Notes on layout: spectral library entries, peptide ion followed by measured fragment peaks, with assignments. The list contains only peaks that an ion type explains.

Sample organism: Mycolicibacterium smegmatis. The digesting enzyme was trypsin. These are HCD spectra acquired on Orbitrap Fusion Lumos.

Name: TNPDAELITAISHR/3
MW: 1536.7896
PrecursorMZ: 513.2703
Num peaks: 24
175.118 12 y1
188.102 8 a2
199.070 13 b2-NH3
213.086 21 PD internal
216.097 50 b2
284.123 21 PDA internal
292.168 5 y5++
312.176 7 y2
342.692 9 y6++
399.208 41 y3
413.165 32 PDAE internal
441.572 14 y12+++
526.249 39 PDAEL internal
555.815 10 y10++
583.329 35 y5
639.331 13 PDAELI internal
661.854 64 y12++
684.375 100 y6
741.338 4 b7
797.459 50 y7
910.542 28 y8
1039.583 11 y9
1110.622 10 y10
1225.646 3 y11
Probability: 0.99

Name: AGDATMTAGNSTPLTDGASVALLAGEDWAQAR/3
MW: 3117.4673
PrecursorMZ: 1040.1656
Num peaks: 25
175.118 7 y1
244.092 4 b3
246.155 13 y2
374.213 15 y3
398.165 10 b5-H2O
427.218 4 PLTD internal
445.250 15 y4
529.206 5 b6-H2O
555.273 4 PLTDGA internal
630.252 11 b7-H2O
631.328 38 y5
648.260 5 b7
701.286 8 b8-H2O
719.303 11 b8
746.356 16 y6
875.395 21 y7
932.417 100 y8
1003.455 63 y9
1060.431 11 b12-H2O
1078.443 11 b12
1116.537 27 y10
1229.618 13 y11
1288.580 7 b14
1300.653 15 y12
1701.736 5 b19-H2O
Probability: 0.99